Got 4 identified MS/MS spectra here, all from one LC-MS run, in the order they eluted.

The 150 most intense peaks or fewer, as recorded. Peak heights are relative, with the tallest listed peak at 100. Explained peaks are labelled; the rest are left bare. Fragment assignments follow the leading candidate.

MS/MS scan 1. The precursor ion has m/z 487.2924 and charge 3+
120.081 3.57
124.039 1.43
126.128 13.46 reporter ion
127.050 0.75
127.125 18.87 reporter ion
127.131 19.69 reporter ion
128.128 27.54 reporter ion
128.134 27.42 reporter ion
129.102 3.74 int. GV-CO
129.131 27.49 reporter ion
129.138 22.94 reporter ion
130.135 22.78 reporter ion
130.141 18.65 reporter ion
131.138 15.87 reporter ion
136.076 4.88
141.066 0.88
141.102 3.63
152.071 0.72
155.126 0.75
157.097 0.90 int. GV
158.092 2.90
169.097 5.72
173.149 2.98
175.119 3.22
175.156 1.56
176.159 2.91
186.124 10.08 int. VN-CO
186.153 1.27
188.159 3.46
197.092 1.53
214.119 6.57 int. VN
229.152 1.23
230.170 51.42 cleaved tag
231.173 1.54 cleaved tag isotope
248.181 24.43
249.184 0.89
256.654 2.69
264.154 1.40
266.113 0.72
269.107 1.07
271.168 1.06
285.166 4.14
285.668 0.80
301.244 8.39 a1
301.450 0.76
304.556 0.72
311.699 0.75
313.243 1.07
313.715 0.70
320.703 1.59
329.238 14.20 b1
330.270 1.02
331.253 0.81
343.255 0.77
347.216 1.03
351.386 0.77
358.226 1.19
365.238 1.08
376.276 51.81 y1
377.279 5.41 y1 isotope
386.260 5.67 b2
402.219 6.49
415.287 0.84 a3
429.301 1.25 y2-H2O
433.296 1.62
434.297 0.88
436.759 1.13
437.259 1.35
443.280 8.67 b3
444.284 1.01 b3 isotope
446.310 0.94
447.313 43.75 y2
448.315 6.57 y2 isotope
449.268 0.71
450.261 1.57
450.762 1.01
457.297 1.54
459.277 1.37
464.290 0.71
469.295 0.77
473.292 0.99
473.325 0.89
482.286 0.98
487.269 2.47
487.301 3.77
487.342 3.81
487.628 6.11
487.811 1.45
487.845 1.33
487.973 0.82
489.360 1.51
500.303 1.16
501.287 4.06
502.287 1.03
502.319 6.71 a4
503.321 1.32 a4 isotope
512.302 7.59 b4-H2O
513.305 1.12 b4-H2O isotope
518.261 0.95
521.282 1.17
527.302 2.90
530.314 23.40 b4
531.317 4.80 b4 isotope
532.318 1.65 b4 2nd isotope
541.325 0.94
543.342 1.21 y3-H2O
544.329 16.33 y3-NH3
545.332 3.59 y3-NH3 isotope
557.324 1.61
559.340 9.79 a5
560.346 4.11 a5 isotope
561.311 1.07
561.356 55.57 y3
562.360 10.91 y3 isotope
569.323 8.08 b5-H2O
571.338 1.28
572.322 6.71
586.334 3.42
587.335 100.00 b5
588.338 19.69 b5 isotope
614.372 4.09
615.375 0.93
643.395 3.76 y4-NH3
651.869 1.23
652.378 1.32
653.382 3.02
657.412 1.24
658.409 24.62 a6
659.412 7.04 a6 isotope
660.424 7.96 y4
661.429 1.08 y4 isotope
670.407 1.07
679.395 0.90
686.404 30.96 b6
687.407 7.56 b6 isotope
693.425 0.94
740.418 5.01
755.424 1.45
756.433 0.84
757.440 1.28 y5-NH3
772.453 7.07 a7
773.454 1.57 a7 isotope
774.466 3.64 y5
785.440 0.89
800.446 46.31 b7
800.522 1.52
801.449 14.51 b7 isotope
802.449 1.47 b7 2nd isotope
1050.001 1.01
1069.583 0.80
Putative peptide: [+229.1629]-VGGSGVNVNAK[+229.1629]
Confidence in the match: confident
Other contenders: nothing close
Modified residues: a TMT 6/10/11-plex tag on the N-terminus and a TMT 6/10/11-plex tag on K11 | Bond coverage: 10 of 10 | Order not fixed by the main ion series: none

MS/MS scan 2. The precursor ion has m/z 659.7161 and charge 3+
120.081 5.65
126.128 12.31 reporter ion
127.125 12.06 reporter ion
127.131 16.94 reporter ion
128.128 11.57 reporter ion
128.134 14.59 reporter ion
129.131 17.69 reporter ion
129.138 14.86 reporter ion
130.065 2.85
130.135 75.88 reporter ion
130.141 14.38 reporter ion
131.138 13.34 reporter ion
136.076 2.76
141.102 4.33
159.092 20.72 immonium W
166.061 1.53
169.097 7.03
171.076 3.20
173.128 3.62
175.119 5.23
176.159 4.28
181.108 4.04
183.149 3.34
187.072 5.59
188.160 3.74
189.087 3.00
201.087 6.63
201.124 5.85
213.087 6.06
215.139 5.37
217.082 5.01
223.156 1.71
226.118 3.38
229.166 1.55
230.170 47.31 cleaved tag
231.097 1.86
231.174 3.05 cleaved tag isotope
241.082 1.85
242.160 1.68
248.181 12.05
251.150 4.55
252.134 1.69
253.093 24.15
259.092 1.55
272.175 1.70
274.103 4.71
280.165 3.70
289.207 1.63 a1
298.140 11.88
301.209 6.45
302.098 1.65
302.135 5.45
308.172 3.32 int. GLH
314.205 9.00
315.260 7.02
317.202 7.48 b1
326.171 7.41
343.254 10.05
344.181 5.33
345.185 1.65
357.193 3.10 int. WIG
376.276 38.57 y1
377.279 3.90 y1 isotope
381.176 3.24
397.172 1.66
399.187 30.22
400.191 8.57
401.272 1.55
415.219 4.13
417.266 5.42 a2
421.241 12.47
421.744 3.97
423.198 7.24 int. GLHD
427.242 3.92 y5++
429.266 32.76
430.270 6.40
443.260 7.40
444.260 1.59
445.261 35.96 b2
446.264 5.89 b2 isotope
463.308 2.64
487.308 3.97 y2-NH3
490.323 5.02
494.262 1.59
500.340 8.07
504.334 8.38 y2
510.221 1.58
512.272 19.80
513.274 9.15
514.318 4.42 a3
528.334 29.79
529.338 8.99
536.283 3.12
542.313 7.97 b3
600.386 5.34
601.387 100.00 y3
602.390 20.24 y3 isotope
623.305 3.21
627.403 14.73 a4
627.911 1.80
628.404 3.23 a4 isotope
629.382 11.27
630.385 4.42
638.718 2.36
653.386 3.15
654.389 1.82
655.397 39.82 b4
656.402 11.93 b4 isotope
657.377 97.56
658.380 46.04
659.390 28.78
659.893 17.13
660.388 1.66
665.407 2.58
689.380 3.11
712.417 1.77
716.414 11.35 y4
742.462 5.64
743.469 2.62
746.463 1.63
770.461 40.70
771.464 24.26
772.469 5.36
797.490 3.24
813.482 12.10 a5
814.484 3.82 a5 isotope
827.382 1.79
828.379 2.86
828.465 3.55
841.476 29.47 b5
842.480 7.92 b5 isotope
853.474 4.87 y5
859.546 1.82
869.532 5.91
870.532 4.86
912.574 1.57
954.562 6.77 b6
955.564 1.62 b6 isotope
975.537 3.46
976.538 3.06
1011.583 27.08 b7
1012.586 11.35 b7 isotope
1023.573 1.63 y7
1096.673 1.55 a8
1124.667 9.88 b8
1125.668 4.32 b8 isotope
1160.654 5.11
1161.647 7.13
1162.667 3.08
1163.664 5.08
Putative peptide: [+229.1629]-SQPIWIGLHDPQK[+229.1629]
Confidence in the match: confident
Other contenders: nothing close
Modified residues: a TMT 6/10/11-plex tag on the N-terminus and a TMT 6/10/11-plex tag on K13 | Bond coverage: 12 of 12 | Order not fixed by the main ion series: none

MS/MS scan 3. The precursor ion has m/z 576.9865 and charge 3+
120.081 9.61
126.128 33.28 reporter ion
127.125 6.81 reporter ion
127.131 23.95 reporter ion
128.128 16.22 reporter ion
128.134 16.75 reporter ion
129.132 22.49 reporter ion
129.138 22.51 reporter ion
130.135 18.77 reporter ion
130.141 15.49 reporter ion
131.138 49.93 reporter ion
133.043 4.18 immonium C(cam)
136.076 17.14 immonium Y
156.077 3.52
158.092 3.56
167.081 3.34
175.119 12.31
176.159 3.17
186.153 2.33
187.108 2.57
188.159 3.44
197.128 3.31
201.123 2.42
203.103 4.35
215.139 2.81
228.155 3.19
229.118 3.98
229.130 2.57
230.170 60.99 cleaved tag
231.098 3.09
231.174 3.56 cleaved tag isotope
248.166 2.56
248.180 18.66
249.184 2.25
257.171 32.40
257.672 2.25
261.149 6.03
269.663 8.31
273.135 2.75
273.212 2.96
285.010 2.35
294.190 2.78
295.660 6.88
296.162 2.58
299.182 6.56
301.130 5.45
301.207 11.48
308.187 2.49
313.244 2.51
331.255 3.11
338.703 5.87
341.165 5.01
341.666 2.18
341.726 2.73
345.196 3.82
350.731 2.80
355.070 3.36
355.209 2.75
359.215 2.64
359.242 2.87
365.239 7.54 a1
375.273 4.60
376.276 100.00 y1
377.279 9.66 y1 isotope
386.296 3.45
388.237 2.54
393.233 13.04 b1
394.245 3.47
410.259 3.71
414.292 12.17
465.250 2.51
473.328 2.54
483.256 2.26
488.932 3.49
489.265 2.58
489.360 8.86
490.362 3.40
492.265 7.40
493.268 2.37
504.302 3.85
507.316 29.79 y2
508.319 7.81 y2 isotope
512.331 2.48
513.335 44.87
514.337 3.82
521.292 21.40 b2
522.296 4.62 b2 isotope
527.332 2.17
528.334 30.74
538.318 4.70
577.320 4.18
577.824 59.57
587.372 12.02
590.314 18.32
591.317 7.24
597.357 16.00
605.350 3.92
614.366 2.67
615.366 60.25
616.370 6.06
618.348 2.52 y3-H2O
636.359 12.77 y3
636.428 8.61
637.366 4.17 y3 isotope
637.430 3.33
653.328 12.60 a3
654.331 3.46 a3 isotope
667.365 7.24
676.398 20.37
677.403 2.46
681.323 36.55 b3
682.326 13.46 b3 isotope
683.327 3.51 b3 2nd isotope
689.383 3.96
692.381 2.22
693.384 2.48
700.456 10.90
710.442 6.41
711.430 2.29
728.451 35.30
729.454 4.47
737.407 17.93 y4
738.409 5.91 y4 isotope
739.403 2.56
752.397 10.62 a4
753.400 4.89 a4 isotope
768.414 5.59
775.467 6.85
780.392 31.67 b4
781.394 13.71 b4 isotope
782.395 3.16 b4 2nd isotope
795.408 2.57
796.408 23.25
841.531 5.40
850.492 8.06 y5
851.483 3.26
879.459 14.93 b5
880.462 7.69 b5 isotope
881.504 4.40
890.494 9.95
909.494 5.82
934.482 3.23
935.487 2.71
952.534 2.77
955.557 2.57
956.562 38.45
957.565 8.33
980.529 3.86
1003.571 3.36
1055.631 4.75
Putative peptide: [+229.1629]-YQC[+57.0215]VVLTEMK[+229.1629]
Confidence in the match: confident
Other contenders: nothing close
Modified residues: a TMT 6/10/11-plex tag on the N-terminus, carbamidomethylation on C3 and a TMT 6/10/11-plex tag on K10 | Bond coverage: 9 of 9 | Order not fixed by the main ion series: none
Probable second peptide in the scan: [+229.1629]-ALNSIIDVYHK[+229.1629], 3+, precursor 577.68. Ions: 414.292 = b2, 513.335 = y2, 528.334 = b3, 615.366 = b4, 676.398 = y3, 728.451 = b5, 775.467 = y4, 841.531 = b6, 890.494 = y5, 956.562 = b7, 1003.571 = y6, 1055.631 = b8

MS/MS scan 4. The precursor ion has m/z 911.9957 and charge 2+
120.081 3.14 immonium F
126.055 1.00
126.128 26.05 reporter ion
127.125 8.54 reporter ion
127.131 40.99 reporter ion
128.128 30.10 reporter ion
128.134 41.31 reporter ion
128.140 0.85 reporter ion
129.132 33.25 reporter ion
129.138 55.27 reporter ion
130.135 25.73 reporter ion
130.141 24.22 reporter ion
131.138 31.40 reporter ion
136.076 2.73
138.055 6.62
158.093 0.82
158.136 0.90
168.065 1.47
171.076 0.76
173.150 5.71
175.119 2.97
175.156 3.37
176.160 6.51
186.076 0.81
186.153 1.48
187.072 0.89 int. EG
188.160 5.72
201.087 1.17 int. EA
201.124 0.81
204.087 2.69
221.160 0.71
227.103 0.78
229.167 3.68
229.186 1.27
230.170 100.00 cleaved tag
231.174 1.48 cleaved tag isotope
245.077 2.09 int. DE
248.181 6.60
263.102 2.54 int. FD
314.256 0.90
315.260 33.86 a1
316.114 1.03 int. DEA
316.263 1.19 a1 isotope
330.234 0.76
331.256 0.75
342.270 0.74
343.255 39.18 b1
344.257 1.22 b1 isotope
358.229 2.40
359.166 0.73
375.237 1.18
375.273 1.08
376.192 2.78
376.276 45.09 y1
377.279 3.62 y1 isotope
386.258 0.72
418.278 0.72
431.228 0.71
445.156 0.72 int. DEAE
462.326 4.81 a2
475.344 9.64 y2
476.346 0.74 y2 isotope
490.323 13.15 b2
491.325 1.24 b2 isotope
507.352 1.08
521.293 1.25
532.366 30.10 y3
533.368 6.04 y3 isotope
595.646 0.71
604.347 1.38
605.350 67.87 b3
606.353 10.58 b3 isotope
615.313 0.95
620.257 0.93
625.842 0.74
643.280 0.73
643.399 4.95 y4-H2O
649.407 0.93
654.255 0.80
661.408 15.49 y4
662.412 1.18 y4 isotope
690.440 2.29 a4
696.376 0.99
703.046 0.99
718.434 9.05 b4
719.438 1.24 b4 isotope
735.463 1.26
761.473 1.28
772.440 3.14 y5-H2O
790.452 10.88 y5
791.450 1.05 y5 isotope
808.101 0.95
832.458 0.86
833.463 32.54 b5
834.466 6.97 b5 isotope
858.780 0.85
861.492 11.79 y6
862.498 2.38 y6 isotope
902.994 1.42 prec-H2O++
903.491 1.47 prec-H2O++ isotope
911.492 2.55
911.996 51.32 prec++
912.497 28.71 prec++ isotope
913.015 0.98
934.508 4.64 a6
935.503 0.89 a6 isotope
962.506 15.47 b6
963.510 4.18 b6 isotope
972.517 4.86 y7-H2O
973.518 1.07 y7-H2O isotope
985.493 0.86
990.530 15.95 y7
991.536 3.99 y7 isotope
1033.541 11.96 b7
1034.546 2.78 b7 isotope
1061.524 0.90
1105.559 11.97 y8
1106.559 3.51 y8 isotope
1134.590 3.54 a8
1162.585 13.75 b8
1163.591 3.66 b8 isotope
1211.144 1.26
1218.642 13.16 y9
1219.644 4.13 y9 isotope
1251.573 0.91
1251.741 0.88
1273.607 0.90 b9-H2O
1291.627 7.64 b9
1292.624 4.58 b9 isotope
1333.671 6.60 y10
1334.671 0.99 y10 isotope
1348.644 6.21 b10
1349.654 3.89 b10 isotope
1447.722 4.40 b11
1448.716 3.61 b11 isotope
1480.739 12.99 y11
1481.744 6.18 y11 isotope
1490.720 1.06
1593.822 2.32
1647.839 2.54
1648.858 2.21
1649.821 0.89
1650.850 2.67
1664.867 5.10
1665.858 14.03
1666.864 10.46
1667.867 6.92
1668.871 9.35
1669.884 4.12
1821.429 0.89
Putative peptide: [+229.1629]-IFDIDEAEEGVK[+229.1629]
Confidence in the match: confident
Other contenders: nothing close
Modified residues: a TMT 6/10/11-plex tag on the N-terminus and a TMT 6/10/11-plex tag on K12 | Bond coverage: 11 of 11 | Order not fixed by the main ion series: none

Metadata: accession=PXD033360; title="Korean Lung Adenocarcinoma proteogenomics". Sample: Homo sapiens. Recorded for this sample: material: lung tissue; clinical group: never-smoker lung adenocarcinoma without EGFR or ALK alteration; extract: tryptic peptides, high-pH reversed-phase fraction, global proteome; fraction: 5. Enzyme used for proteolysis: trypsin. Mass spectrometer: Q Exactive. Fragmentation method: HCD.